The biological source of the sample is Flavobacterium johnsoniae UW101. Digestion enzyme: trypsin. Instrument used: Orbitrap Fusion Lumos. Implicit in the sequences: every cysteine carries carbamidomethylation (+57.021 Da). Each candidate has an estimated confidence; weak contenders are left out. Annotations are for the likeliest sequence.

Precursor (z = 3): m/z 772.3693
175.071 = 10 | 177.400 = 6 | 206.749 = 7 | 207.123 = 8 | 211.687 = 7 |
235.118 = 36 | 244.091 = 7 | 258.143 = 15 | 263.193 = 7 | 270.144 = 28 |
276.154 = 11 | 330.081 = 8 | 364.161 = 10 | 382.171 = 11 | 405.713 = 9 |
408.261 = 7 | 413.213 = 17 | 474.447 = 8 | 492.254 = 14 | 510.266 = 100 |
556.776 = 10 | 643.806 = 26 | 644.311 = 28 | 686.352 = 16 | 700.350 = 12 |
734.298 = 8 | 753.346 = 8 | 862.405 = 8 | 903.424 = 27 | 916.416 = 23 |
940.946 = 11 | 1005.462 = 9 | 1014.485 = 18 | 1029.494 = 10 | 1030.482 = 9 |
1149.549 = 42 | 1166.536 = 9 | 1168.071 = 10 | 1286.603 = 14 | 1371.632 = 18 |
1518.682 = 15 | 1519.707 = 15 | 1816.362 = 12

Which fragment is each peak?
510.266: y4, 1149.549: b10, 235.118: int. PH, 644.311: b11^2 M+1, 270.144: b3-H2O, 903.424: b15^2, 643.806: b11^2, 916.416: y7, 1014.485: y16^2, 413.213: y3, 258.143: y2-H2O, 492.254: y4-H2O, 1286.603: b11, 700.350: b12^2, 940.946: y15^2, 276.154: y2, 364.161: int. PHE, 175.071: b2, 1029.494: y8, 1005.462: y16-H2O^2, 207.123: int. PH-CO, 753.346: y6, 244.091: int. QD

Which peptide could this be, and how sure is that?
1) SSLFNTDRIDHLYQDPHEK | 99%

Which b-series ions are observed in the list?
b2, b10, b11, b12 and b15.

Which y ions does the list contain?
y2, y3, y4, y6, y7, y8, y15 and y16.

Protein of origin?
GDP-mannose 4,6-dehydratase (gmd, A5FN45), residues 35 to 53.

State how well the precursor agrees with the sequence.
We calculate m/z 772.3732, so the error is -5.1 ppm.